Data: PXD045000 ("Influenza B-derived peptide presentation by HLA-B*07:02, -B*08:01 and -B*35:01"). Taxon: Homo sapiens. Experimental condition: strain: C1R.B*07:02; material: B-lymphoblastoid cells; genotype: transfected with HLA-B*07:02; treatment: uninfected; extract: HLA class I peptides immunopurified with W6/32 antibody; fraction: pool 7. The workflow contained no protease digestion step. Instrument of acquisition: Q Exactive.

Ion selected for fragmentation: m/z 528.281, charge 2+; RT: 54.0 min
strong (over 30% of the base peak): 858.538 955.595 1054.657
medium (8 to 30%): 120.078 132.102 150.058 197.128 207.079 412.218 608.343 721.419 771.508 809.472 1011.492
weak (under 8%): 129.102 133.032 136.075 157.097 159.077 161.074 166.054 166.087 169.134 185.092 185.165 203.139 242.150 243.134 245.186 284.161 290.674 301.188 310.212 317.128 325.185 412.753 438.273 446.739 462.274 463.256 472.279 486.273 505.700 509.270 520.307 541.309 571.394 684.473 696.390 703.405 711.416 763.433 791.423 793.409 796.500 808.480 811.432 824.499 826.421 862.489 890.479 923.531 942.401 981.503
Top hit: SPVQPVLQGM (prob. 99%)
Mods: none
Formula: C46H78N12O14S
Monoisotopic mass: 1054.5481 Da
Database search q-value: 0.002
Protein: Protein NPAT (NPAT, Q14207)
Order not shown by the fragments: S1-P2
Peak identities:
- 150.06: y(1)
- 157.10: a(2)
- 185.09: b(2)
- 207.08: y(2)
- 284.16: b(3)
- 317.13: y(3)-H2O
- 412.22: b(4)
- 509.27: b(5)
- 608.34: b(6)
- 703.41: b(7)-H2O
- 721.42: b(7)